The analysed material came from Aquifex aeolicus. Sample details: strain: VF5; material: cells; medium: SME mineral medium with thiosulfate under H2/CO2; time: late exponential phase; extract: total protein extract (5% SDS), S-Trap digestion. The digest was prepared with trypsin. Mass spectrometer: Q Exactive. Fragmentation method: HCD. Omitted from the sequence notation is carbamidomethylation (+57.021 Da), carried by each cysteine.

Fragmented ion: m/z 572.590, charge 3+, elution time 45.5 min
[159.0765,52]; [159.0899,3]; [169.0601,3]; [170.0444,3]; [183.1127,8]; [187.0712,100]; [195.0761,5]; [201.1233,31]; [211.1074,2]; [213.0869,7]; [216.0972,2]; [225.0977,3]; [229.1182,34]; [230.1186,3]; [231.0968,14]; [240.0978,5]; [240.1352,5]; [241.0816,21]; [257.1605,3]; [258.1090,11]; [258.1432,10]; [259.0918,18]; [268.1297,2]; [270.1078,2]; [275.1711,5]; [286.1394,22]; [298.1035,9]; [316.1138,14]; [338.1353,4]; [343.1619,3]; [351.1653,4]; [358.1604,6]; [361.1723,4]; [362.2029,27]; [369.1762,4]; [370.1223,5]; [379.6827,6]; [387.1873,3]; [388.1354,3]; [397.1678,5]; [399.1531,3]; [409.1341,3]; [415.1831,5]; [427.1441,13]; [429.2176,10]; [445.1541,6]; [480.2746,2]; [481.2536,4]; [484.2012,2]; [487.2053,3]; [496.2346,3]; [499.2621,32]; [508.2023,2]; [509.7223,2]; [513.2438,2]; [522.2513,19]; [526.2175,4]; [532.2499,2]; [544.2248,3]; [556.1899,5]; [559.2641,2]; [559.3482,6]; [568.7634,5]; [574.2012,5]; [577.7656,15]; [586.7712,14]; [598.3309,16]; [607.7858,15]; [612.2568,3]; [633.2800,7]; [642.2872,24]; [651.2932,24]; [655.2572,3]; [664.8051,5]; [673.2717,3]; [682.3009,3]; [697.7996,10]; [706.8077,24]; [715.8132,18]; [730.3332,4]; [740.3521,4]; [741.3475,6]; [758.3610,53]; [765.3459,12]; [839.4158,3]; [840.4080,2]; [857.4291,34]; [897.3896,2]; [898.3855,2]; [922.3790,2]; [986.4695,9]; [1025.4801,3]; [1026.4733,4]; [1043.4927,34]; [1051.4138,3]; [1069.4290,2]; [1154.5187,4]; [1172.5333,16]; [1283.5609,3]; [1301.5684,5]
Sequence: GEVEEEGEVCVHSQK
Confidence: high
Modifications: only the fixed ones
Elemental formula: C69H110N20O29S
Matched intensity: 81%
Bonds covered: 12 of 14
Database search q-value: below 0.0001
Source protein: Beta sliding clamp (dnaN, O67725)
Protein positions: 59-73
Organism: Aquifex aeolicus
Observed mass: 1714.748 Da
Peak assignments: 275.1711 [y(2)], 362.2029 [y(3)], 499.2621 [y(4)], 598.3309 [y(5)], 758.3610 [y(6)], 379.6827 [y(6)²⁺], 857.4291 [y(7)], 429.2176 [y(7)²⁺], 986.4695 [y(8)], 1043.4927 [y(9)], 522.2513 [y(9)²⁺], 1172.5333 [y(10)], 586.7712 [y(10)²⁺], 1301.5684 [y(11)], 651.2932 [y(11)²⁺], 715.8132 [y(12)²⁺], 765.3459 [y(13)²⁺], 187.0712 [b(2)], 286.1394 [b(3)], 415.1831 [b(4)], 544.2248 [b(5)], 673.2717 [b(6)], 257.1605 [y(2)-H2O], 481.2536 [y(4)-H2O], 740.3521 [y(6)-H2O], 839.4158 [y(7)-H2O], 840.4080 [y(7)-NH3], 1025.4801 [y(9)-H2O], 1026.4733 [y(9)-NH3], 513.2438 [y(9)-H2O²⁺], 1154.5187 [y(10)-H2O], 577.7656 [y(10)-H2O²⁺], 1283.5609 [y(11)-H2O], 642.2872 [y(11)-H2O²⁺], 706.8077 [y(12)-H2O²⁺], 169.0601 [b(2)-H2O], 268.1297 [b(3)-H2O], 397.1678 [b(4)-H2O], 526.2175 [b(5)-H2O], 655.2572 [b(6)-H2O], 159.0765 [a(2)], 258.1432 [a(3)], 387.1873 [a(4)], 201.1233 [internal EV-CO], 211.1074 [internal EV-H2O], 216.0972 [internal SQ], 225.0977 [internal HS], 229.1182 [internal EV], 231.0968 [internal EE-CO], 241.0816 [internal EE-H2O], 259.0918 [internal EE], 298.1035 [internal EEG-H2O], 316.1138 [internal EEG], 358.1604 [internal EVE], 370.1223 [internal EEE-H2O], 388.1354 [internal EEE], 445.1541 [internal EEEG], 487.2053 [internal EVEE], 496.2346 [internal VCVH]